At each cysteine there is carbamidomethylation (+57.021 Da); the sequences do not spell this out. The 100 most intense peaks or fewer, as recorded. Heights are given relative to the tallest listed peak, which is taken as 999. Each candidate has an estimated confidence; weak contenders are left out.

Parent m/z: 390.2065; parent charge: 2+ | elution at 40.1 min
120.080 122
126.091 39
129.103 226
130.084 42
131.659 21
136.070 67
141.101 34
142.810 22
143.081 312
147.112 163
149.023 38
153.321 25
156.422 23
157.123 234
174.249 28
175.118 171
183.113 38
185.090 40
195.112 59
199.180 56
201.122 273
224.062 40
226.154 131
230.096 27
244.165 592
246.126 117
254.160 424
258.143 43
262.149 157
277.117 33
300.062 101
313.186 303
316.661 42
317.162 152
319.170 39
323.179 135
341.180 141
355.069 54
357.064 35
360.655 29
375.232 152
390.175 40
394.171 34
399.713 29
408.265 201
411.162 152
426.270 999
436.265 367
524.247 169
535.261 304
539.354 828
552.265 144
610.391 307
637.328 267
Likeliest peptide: AALLS(ph)PK
Certainty: confident
Formula: C32H59N8O12P; Calculated mass: 778.3990 Da; Matched intensity: 53%; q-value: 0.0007; Protein: Protein SON (SON, P18583); Residues: 1693-1699
Matched peaks:
y1-18 129.10
y1-17 130.08
b2 143.08
y1 147.11
y2-18 226.15
y2 244.17
y3-98 313.19
y5^2 319.17
internal LLS(ph) 394.17
y3 411.16
y4-98 426.27
y4 524.25
y5-98 539.35
y6-98 610.39
y5 637.33

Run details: The sample derives from Homo sapiens. Sample details: material: cancer cell line. The proteins were cleaved with trypsin. Instrument = Q Exactive Plus.